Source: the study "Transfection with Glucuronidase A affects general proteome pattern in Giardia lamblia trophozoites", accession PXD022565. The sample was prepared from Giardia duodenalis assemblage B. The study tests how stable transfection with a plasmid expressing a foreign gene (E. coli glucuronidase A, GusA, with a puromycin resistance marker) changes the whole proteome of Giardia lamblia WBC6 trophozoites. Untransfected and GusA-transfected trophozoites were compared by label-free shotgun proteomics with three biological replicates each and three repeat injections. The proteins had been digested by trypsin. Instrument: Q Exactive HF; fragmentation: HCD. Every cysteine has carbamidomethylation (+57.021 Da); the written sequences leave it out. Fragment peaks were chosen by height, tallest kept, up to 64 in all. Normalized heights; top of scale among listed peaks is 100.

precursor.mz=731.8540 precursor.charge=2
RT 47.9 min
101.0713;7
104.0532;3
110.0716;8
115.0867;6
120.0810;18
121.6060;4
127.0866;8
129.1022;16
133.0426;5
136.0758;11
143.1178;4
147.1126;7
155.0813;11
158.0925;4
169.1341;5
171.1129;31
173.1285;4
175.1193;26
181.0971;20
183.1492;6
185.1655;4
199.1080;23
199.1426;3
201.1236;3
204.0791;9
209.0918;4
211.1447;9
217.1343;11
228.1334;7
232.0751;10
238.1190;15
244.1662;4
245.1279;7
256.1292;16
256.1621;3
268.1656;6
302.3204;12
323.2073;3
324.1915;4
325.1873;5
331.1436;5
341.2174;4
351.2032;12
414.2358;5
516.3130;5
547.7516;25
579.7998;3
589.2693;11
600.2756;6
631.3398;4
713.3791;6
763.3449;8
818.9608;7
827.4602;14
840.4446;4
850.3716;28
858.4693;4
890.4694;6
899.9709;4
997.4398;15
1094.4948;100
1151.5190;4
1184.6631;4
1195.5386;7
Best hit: LGPTPFSYFYDR, 99%
Modified residues: none
Elemental formula: C71H95N15O19
Precursor mass error: +0.4 ppm
Intensity explained: 64%
Bond coverage: 8 of 11
Source protein: Kinase/ CMGC DYRK/ Serine/threonine protein kinase (QR46_1034, A0A132NY52)
Organism: Giardia duodenalis
Observed mass: 1461.693 Da
Order taken from the database: L1-G2, F9-D11
Fragment annotation: 1094.4948: y(8); 171.1129: b(2); 850.3716: y(6); 175.1193: y(1); 547.7516: y(8) 2+; 199.1080: internal-PT; 181.0971: internal-PT-H2O; 120.0810: imm(F); 256.1292: internal-GPT; 238.1190: internal-GPT-H2O; 997.4398: y(7); 351.2032: b(4)-H2O; 217.1343: internal-PF-CO; 136.0758: imm(Y); 589.2693: y(9)-H2O 2+; 155.0813: internal-GP; 127.0866: internal-GP-CO; 763.3449: y(5); 1195.5386: y(9); 245.1279: internal-PF; 268.1656: b(3); 600.2756: y(4); 143.1178: a(2); 158.0925: y(1)-NH3